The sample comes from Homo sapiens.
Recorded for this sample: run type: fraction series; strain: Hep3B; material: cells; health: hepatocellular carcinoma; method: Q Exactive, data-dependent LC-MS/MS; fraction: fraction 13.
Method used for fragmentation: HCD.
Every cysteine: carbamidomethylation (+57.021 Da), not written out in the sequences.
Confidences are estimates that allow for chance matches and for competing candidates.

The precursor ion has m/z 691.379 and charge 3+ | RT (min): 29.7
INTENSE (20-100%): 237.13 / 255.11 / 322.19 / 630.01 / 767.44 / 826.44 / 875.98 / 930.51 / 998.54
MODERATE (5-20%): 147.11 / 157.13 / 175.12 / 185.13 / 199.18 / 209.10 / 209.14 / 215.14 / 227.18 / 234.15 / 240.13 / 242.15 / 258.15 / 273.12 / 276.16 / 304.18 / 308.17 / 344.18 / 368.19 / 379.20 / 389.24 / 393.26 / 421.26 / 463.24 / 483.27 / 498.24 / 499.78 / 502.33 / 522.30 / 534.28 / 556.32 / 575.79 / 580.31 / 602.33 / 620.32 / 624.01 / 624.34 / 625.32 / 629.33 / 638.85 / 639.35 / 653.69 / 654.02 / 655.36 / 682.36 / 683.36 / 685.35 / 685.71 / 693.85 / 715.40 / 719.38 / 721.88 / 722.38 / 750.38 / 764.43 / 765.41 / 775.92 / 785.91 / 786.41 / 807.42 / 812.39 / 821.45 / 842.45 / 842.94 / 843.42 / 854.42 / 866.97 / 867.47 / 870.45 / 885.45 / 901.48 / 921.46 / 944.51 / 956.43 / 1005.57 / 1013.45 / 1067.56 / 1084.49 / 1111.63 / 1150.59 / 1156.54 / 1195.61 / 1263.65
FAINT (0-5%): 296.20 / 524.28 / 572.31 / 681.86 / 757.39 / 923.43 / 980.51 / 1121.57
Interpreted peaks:
147.11 y1
276.16 y2
389.24 y3
502.33 y4
767.44 y6
930.51 y7
1067.56 y8
534.28 y8^2
1195.61 y9
719.38 y11^2
775.92 y12^2
826.44 y13^2
875.98 y14^2
944.51 y15^2
630.01 y15^3
653.69 y16^3
185.13 b2
322.19 b3
421.26 b4
522.30 b5
764.43 b7
1005.57 b9
721.88 b12^2
785.91 b13^2
842.45 b14^2
258.15 y2-18
866.97 y14-18^2
867.47 y14-17^2
304.18 b3-18
157.13 a2
393.26 a4
685.71 prec-17^3
308.17 internal AHV
344.18 internal TLE
654.02 y16^3 13C
722.38 b12^2 13C
786.41 b13^2 13C
Proposed sequence: LAHVTLELQHYHQLLEK
How sure: 0.99
Modified residues: none; Formula: C95H150N26O26; Matched intensity: 48%; Taxon: Homo sapiens; Observed mass: 2071.115 Da; Stretches of unproven order: none
Looks chimeric with: NGTLPWLRPDSK [z=2] - y2 234.15, b3 273.12, y5 602.33, y8 998.54, y9 1111.63, b10 1150.59